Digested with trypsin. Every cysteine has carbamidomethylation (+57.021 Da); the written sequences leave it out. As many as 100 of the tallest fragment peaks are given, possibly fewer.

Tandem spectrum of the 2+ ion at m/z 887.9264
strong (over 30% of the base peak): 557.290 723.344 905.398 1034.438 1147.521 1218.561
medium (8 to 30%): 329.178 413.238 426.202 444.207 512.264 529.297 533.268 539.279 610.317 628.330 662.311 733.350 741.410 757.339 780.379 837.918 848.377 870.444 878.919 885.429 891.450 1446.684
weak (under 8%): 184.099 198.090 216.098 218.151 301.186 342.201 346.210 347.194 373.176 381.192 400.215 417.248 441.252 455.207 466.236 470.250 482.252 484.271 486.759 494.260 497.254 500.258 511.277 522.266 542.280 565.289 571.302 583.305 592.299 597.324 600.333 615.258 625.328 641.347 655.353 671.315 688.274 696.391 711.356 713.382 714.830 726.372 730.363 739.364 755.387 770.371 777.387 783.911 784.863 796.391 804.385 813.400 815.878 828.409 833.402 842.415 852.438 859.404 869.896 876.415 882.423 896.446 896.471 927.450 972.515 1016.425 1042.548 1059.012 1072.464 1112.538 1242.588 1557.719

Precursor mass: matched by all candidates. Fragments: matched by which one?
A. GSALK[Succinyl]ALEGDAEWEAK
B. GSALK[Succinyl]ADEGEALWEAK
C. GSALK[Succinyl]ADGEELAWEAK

GSALK[Succinyl]ALEGDAEWEAK, option A. Totals of matched b and y ions: 22 for A, 15 for B and 15 for C.

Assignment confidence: fairly high, 90%
Peak assignments:
218.151 → y2
347.194 → y3
533.268 → y4
662.311 → y5
733.350 → y6
848.377 → y7
905.398 → y8
1034.438 → y9
1147.521 → y10
1218.561 → y11
1446.684 → y12
780.379 → y13^2
859.404 → y15^2
216.098 → b3
329.178 → b4
557.290 → b5
628.330 → b6
741.410 → b7
870.444 → b8
1242.588 → b12
714.830 → b13^2
1557.719 → b14
1016.425 → y9-18
198.090 → b3-18
539.279 → b5-18
610.317 → b6-18
852.438 → b8-18
301.186 → a4
529.297 → a5
600.333 → a6
878.919 → parent-18^2
342.201 → LK[Succinyl] internal
413.238 → ALK[Succinyl] internal
484.271 → ALK[Succinyl]A internal
542.280 → K[Succinyl]ALE internal